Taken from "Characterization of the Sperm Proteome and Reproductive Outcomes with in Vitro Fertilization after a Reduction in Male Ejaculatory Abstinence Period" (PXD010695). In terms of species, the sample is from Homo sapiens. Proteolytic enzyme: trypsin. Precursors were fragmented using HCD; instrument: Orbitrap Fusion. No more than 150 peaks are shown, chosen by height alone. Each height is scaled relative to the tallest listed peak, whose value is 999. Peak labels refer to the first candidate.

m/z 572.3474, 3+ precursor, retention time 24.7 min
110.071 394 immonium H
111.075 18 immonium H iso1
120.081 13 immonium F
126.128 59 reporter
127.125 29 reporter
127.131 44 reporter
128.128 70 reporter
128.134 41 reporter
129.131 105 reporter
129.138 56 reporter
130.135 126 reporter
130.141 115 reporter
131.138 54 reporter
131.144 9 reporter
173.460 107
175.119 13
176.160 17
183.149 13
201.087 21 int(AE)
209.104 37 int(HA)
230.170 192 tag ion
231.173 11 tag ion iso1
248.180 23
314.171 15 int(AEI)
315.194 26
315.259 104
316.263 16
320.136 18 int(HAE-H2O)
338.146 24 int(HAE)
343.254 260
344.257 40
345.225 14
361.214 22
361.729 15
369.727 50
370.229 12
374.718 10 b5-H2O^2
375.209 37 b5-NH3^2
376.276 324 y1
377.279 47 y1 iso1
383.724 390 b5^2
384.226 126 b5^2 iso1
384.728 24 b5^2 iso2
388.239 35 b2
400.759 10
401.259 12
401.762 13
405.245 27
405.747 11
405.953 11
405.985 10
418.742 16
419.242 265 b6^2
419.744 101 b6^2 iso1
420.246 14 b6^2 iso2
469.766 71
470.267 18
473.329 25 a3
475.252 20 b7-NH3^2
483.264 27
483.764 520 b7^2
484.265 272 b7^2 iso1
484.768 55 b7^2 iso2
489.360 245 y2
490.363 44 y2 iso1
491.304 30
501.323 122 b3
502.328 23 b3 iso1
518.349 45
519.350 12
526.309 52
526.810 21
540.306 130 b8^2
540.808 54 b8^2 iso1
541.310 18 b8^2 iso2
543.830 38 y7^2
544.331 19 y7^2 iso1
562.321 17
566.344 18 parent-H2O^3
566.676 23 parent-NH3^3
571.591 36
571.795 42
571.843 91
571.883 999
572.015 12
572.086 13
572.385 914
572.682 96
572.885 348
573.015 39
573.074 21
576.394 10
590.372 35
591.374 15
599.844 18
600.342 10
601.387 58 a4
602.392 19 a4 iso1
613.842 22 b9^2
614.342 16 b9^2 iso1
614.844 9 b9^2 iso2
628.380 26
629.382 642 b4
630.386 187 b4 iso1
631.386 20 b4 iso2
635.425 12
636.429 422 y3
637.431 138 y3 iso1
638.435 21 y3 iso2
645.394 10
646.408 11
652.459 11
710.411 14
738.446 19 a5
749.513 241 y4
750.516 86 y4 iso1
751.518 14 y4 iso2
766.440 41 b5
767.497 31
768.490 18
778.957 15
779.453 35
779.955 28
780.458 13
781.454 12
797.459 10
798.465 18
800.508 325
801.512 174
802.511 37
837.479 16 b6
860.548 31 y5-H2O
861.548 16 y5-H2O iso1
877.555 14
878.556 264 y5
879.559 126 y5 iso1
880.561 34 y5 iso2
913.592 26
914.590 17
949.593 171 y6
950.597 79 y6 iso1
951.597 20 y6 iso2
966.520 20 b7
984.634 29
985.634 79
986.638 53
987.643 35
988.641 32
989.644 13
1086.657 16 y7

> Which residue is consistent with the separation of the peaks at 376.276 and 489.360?
Here the gap is 113.084, a match for leucine or isoleucine (L/I) with its residue mass of 113.084.

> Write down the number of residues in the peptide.
Residues: 11.

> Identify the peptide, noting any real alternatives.
[+229.1629]-GTLQHAEIFLK[+229.1629], secure, 99%

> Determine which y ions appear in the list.
y1, y2, y3, y4, y5, y6 and y7.

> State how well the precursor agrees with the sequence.
By calculation the m/z is 572.3467, which means an error of +1.2 ppm.